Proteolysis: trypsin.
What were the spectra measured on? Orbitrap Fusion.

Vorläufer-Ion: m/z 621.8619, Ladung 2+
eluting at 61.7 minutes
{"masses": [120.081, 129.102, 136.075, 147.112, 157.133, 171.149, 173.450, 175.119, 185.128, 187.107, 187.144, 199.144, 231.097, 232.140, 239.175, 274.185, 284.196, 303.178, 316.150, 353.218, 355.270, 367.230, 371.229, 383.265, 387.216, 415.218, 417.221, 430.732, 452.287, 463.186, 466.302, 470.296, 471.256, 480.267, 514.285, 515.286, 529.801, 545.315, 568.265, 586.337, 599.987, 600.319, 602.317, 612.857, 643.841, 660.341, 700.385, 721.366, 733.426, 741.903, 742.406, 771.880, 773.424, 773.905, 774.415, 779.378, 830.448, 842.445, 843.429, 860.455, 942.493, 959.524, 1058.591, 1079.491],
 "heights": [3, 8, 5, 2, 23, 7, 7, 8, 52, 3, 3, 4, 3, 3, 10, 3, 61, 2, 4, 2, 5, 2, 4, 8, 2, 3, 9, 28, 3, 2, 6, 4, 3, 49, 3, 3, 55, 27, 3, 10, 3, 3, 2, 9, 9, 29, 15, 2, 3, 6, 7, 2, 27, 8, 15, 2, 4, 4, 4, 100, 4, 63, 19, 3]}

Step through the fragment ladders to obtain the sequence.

Precursor (2+) at m/z 621.8619: neutral mass 1241.709 Da.

Beginning at water plus a proton (19.018), read the y ions from the C-terminus:
y1 175.119: +156.101 = R
y2 232.140: +57.021 = G
y3 303.178: +71.038 = A
y4 417.221: +114.043 = N
y5 545.315: +128.094 = K
y6 660.341: +115.026 = D
y7 773.424: +113.083 = L/I
y8 860.455: +87.031 = S
y9 959.524: +99.069 = V
y10 1058.591: +99.067 = V
What is left from the last y ion to MH+: 184.13 = a gap consistent with A + L/I

Here is the b series, read from the N-terminus and starting from a proton (1.007):
b2 185.128: +184.121 = a gap consistent with A + L/I
b3 284.196: +99.068 = V
b4 383.265: +99.069 = V
b5 470.296: +87.031 = S

What the steps support is [184.121]VVSLDKNAGR; they leave the rest open. Each L may be isoleucine.

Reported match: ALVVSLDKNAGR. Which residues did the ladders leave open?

Gap 184.121 -> AL (184.121)
The peptide's calculated mass is 1241.709 Da.

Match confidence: secure
Assigned peaks: y8+ 860.455, y9+ 959.524, b3+ 284.196, y10++ 529.801, b2+ 185.128, y9++ 480.267, y6+ 660.341, y8++ 430.732, y5+ 545.315, y7+ 773.424, a2+ 157.133, y10+ 1058.591, y11++ 586.337, y4+ 417.221, p-H2O++ 612.857, b4+ 383.265, y1+ 175.119, VV-CO internal 171.149, a4+ 355.270, VV internal 199.144, SLD internal 316.150, b5+ 470.296, y8-NH3+ 843.429, y8-H2O+ 842.445, y9-NH3+ 942.493, y2+ 232.140, b5-H2O+ 452.287, y9-H2O++ 471.256, VS internal 187.107, VSLD internal 415.218, y3+ 303.178, y7++ 387.216